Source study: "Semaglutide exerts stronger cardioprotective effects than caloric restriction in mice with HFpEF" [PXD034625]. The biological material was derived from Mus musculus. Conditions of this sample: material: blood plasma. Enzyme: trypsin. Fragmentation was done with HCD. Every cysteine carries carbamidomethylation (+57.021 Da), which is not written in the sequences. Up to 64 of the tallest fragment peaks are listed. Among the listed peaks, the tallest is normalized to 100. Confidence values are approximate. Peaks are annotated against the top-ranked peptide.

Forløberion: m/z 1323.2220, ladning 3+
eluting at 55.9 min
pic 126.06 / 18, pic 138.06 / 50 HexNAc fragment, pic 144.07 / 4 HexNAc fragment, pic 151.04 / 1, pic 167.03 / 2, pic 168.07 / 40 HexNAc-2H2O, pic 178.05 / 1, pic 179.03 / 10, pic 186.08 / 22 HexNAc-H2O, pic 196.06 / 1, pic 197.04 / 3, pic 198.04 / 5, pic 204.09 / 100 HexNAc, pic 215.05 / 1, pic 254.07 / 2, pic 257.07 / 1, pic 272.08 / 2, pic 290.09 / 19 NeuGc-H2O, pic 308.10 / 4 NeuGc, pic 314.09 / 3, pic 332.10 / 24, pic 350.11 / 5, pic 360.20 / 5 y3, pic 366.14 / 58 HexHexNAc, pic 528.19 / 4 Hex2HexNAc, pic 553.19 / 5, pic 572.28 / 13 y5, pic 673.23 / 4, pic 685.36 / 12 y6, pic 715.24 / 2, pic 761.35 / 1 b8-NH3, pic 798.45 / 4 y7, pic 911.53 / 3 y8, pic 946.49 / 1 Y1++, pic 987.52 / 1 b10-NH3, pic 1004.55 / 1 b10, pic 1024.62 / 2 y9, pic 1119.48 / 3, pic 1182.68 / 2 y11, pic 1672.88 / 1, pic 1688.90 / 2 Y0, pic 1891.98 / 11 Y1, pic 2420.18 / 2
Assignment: YTGNASALLILPDQGR with an N-glycan of about 2278 Da, composition not settled, taking the precursor as the M+1 isotope peak, probability 90%
Neutral mass: 3966.644 Da